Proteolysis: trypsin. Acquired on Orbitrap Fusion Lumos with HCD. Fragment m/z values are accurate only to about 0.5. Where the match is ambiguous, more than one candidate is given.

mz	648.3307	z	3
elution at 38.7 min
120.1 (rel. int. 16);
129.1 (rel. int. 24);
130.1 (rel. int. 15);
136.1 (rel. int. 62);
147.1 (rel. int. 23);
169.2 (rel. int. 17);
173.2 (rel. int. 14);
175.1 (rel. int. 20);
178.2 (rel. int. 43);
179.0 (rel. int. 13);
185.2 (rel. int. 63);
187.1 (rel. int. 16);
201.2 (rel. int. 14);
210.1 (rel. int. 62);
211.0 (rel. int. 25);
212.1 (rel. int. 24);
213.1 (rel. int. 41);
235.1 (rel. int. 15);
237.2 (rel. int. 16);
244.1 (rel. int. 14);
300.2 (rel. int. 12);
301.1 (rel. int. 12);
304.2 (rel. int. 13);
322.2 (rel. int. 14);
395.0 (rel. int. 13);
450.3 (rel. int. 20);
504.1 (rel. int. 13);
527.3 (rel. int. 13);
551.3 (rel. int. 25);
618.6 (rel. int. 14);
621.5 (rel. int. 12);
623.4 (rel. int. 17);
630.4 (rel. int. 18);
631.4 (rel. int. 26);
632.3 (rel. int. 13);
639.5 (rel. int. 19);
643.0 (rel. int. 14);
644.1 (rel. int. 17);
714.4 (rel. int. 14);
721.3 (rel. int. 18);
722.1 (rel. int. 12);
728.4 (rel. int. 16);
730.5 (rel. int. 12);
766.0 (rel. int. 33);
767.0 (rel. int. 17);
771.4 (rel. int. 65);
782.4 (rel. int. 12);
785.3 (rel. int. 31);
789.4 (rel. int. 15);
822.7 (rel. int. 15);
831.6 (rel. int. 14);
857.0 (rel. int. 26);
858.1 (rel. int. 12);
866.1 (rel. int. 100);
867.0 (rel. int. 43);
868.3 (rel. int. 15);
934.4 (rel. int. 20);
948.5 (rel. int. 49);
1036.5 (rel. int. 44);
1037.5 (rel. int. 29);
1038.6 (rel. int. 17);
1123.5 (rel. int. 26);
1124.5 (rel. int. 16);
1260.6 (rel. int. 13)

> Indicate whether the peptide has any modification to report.
No, nothing to report.

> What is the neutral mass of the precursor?
M = (m/z − 1.00728) × 3 = 1941.970 Da.

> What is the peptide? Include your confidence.
VLSIAQAHSPAFSCEQVR
Probability correct: 99%

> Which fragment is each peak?
| m/z | ion |
|---|---|
| 866.1 | y16^2+ |
| 771.4 | b15^2+ |
| 185.2 | a2 |
| 1036.5 | y9 |
| 213.1 | b2 |
| 766.0 | y14^2+ |
| 1037.5 | y9 13C |
| 1123.5 | y10 |
| 857.0 | y16-H2O^2+ |
| 175.1 | y1 |
| 721.3 | y6 |
| 120.1 | imm F |
| 1124.5 | y10 13C |
| 822.7 | y15^2+ |
| 1260.6 | y11 |
| 730.5 | y13^2+ |
| 300.2 | b3 |

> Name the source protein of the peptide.
Monocyte differentiation antigen CD14 (CD14, P08571), residues 174 to 191.

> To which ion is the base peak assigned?
That peak, m/z 866.1, is y16^2+: the last 16 residues (SIAQAHSPAFSCEQVR), charge 2+.

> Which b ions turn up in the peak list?
b2, b3 and b15.